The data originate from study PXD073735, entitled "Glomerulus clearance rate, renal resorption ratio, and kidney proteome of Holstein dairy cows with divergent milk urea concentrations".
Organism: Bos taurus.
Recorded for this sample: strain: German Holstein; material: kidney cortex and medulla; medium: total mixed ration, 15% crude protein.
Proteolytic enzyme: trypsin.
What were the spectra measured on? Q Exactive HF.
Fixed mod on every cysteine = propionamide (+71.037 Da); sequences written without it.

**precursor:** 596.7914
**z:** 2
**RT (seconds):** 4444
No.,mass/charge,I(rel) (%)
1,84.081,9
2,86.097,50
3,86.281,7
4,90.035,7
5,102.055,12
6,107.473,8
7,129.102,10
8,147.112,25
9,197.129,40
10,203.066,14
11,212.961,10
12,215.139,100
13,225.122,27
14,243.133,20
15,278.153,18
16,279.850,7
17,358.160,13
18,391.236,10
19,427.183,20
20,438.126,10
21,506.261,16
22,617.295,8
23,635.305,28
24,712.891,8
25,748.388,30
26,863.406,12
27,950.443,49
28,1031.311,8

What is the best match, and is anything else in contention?
ELSDLEDLMK (prob. 99%)

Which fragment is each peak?
84.081 = imm(K-NH3), 86.097 = imm(L/I), 102.055 = a1, 129.102 = y1-H2O, 147.112 = y1, 203.066 = internal SD, 215.139 = a2, 225.122 = b2-H2O, 243.133 = b2, 278.153 = y2, 358.160 = internal DLE, 391.236 = y3, 427.183 = b4-H2O, 506.261 = y4, 617.295 = y5-H2O, 635.305 = y5, 748.388 = y6, 950.443 = y8

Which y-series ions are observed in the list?
y1, y2, y3, y4, y5, y6 and y8.

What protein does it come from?
Glyoxalase domain-containing protein 4 (GLOD4, A0AAF6DM94), residues 210 to 219.